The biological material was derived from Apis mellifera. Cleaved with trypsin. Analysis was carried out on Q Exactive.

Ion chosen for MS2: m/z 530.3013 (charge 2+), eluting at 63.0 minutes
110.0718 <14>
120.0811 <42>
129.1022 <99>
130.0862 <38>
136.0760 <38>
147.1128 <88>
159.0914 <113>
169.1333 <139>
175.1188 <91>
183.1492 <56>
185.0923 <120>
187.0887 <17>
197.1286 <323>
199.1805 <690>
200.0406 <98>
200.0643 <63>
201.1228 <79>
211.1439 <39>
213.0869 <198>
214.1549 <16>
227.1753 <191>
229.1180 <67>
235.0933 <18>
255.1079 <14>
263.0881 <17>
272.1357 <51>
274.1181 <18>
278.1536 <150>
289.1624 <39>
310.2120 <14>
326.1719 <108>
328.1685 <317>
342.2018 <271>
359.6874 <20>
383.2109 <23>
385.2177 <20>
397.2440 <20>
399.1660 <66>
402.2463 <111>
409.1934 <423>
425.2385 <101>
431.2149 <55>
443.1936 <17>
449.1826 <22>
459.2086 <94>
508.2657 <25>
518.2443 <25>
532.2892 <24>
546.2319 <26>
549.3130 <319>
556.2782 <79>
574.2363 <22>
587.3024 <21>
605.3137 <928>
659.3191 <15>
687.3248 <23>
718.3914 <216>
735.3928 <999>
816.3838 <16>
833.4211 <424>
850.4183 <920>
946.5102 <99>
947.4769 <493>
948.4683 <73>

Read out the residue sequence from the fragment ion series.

Precursor neutral mass is 1058.588 Da (m/z 530.3013, charge state 2+).

y series, read from the C-terminus, starting from water plus a proton (19.018):
y1 147.1128: +128.0950 = K
y2 278.1536: +131.0408 = M
y3 409.1934: +131.0398 = M
y4 508.2657: +99.0723 = V
y5 605.3137: +97.0480 = P
y6 718.3914: +113.0777 = L/I
y7 833.4211: +115.0297 = D
y8 946.5102: +113.0891 = L/I
Step from the last y ion to MH+: 113.09 = L/I

The b-ion series, read from the N-terminus, with a start of 1.007 (one proton):
b2 227.1753: +226.1680 = maybe L/I + L/I
b3 342.2018: +115.0265 = D

The match is LLDIPVMMK (calculated mass 1058.587 Da). These steps cannot tell L from I.

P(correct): 0.99
Annotated peaks:
ion	m/z
y1-H2O	129.1022
y1-NH3	130.0862
y1	147.1128
a2	199.1805
b2	227.1753
y2	278.1536
IPV internal	310.2120
PVM internal	328.1685
b3	342.2018
y3	409.1934
DIPV internal	425.2385
PVMM internal	459.2086
y4	508.2657
y5	605.3137
y6	718.3914
y7	833.4211
y8	946.5102
Probably mixed in: IPDWFLNR/2 at m/z 530.78, with y1 175.1188, b2 211.1439, y2 289.1624, b3 326.1719, y3 402.2463, y4 549.3130, b5 659.3191, y5 735.3928, y6 850.4183, y7 947.4769